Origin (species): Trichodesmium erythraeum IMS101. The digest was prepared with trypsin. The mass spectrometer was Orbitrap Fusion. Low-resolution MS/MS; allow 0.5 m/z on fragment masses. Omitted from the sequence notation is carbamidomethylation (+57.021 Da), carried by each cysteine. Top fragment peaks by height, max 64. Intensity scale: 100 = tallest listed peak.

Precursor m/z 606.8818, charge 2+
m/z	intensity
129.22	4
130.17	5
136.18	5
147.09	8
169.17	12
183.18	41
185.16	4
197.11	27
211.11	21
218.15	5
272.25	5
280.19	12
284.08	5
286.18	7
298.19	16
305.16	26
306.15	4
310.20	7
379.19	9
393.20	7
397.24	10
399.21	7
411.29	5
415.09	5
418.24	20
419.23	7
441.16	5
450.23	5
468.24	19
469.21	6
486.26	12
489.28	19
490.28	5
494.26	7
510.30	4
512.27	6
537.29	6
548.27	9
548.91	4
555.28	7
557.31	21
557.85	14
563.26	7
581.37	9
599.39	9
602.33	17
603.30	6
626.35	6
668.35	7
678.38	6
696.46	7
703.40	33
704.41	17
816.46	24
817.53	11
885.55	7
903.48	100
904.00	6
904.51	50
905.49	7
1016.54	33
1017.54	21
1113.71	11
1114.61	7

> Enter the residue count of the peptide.
12 amino acid residues.

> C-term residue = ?
It is lysine (K).

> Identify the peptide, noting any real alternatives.
* VPLSLTLAISAK 99%

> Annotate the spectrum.
* 147.09 = y1
* 169.17 = a2
* 197.11 = b2
* 218.15 = y2
* 305.16 = y3
* 310.20 = b3
* 379.19 = b4-H2O
* 397.24 = b4
* 418.24 = y4
* 419.23 = y4+i
* 489.28 = y5
* 490.28 = y5+i
* 510.30 = b5
* 557.31 = y11²⁺
* 602.33 = y6
* 603.30 = y6+i
* 696.46 = a7
* 703.40 = y7
* 704.41 = y7+i
* 816.46 = y8
* 817.53 = y8+i
* 885.55 = y9-H2O
* 903.48 = y9
* 1016.54 = y10
* 1017.54 = y10+i
* 1113.71 = y11
* 1114.61 = y11+i